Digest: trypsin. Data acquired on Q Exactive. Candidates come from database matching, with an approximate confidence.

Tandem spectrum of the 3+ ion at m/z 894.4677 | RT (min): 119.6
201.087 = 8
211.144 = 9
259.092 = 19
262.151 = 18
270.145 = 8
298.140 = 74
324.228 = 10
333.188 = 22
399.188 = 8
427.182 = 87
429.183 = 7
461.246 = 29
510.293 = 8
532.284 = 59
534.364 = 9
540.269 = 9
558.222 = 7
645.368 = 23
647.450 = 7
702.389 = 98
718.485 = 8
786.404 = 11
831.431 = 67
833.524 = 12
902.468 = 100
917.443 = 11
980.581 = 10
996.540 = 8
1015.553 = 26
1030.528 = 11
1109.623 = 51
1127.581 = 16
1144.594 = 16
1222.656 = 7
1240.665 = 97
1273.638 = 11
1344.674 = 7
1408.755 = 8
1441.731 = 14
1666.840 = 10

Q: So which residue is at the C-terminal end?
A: Arginine (R).

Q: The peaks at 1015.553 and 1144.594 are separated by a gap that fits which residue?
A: Peak-to-peak difference 129.041; matches glutamate (E), residue mass 129.043.

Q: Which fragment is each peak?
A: y_2 +SR (262.151), y_3 +A (333.188), y_4 +Q (461.246), y_5 +A (532.284), y_6 +I (645.368), y_7 +G (702.389), y_8 +E (831.431), y_9 +A (902.468), y_10 +I (1015.553), y_11 +E (1144.594), y_12 +E (1273.638), y_13 +A (1344.674), y_14 +P (1441.731), b_2 +IP (211.144), b_3 +I (324.228), b_5 +PL (534.364), b_6 +L (647.450), b_7 +A (718.485), b_9 +DF (980.581), b_10 +E (1109.623), b_11 +M (1240.665), b_13 +PA (1408.755), b_15 +EE (1666.840), b_11-H2O (1222.656), int(AE) (201.087), int(EE) (259.092), int(PAE) (298.140), int(PAEE) (427.182), int(EMPA) (429.183), int(PLLAD) (510.293), int(PAEEI) (540.269)

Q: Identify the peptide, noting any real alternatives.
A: IPIPLLADFEMPAEEIAEGIAQASR (0.99)

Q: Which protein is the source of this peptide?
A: 3-hydroxy-3-methylglutaryl coenzyme A reductase (MXAN_5020, Q1D2E8), residues 234 to 258.

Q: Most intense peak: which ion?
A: Peak m/z 902.468 -> y_9: the last 9 residues (AEGIAQASR), charge 1+.